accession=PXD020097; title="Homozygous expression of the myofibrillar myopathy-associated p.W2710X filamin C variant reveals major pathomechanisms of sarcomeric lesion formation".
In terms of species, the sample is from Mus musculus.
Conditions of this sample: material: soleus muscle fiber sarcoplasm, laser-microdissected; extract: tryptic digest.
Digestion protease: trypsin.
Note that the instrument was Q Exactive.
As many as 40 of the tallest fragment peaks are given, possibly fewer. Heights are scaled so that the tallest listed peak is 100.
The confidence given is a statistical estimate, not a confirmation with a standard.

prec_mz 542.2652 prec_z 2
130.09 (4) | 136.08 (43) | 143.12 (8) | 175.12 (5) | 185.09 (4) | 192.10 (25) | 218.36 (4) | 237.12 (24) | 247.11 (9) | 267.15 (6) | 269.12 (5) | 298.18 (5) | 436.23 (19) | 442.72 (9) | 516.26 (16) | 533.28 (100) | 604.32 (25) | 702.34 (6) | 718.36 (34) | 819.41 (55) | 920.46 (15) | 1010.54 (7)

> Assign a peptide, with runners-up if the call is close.
YTTNAPGGFR
Conf.: 99%

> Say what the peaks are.
533.28 = y5; 819.41 = y8; 136.08 = imm(Y); 718.36 = y7; 604.32 = y6; 237.12 = a2; 436.23 = y4; 516.26 = y5-NH3; 920.46 = y9; 247.11 = b2-H2O; 267.15 = y5²⁺; 175.12 = y1

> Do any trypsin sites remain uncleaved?
Zero.

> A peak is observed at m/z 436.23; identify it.
The peak at m/z 436.23 belongs to y4, i.e. the last 4 residues (GGFR), charge 1+.

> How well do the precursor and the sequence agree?
Error +1.2 ppm vs. calculated m/z 542.2645.